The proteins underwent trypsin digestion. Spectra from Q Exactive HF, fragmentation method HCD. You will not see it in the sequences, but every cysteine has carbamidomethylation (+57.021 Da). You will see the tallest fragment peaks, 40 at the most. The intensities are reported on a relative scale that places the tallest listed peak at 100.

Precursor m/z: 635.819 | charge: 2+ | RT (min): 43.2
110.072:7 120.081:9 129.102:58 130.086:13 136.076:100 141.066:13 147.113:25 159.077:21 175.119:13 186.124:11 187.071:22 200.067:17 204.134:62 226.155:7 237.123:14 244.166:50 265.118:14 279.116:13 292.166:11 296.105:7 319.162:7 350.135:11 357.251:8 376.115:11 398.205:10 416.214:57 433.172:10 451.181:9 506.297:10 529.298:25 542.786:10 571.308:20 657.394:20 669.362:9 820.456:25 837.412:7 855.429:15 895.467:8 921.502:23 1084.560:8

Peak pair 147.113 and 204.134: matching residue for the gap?
gap=57.021; residue=glycine (G); residue mass=57.021

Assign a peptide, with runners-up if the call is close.
GEYTYKLPDGK
ID confidence: confident, 99%

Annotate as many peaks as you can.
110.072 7 unknown
120.081 9 unknown
129.102 58 y1-H2O
130.086 13 y1-NH3
136.076 100 imm Y
141.066 13 unknown
147.113 25 y1
159.077 21 a2
175.119 13 unknown
186.124 11 y2-H2O
187.071 22 b2
200.067 17 unknown
204.134 62 y2
226.155 7 unknown
237.123 14 int(YT-CO)
244.166 50 unknown
265.118 14 int(YT)
279.116 13 unknown
292.166 11 int(YK)
296.105 7 unknown
319.162 7 y3
350.135 11 b3
357.251 8 unknown
376.115 11 unknown
398.205 10 y4-H2O
416.214 57 y4
433.172 10 b4-H2O
451.181 9 b4
506.297 10 int(TYKL)
529.298 25 y5
542.786 10 y9++
571.308 20 unknown
657.394 20 y6
669.362 9 unknown
820.456 25 y7
837.412 7 b7-H2O
855.429 15 b7
895.467 8 unknown
921.502 23 y8
1084.560 8 y9

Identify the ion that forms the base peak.
The ion imm Y gives the peak at m/z 136.076; it corresponds to the immonium ion of tyrosine.